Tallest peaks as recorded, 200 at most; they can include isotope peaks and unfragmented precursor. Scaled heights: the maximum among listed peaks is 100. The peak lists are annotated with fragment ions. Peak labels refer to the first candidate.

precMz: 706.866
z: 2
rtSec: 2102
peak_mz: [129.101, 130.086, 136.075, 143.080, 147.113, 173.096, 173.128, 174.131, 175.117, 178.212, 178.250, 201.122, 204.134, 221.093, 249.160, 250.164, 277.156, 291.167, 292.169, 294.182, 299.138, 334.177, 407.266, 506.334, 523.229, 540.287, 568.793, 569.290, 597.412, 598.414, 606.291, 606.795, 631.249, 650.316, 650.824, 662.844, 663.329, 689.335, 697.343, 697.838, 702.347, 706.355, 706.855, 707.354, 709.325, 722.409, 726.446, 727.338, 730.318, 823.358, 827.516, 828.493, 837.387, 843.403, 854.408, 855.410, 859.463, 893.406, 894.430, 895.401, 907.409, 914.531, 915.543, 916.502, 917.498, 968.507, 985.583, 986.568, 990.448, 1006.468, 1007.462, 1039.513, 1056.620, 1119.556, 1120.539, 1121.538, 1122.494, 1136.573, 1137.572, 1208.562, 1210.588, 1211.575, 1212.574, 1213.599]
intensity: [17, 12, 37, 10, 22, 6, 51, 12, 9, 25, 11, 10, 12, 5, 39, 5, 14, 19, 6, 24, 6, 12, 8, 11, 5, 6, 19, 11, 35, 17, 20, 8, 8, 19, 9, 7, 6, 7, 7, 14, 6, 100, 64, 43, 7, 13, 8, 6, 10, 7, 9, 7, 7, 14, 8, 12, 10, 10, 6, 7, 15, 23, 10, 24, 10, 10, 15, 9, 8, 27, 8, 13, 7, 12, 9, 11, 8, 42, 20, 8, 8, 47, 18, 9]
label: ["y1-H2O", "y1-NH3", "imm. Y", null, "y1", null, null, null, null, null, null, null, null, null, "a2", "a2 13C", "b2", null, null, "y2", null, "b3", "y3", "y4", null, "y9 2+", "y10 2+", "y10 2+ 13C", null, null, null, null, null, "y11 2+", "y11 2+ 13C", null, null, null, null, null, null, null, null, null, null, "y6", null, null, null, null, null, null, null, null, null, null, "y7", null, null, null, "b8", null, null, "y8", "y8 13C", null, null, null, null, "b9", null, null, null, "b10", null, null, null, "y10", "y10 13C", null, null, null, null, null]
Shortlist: {"LYGYGHTDVLFK": 0.99}
Modified residues: none
Intensity explained: 33%
Cleavages seen: 10 of 11

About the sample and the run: The sample originates from Pyropia haitanensis. Sample details: material: thalli; treatment: hydrated (control). Proteolysis: trypsin. Instrument: Orbitrap Fusion Lumos; fragmentation: HCD.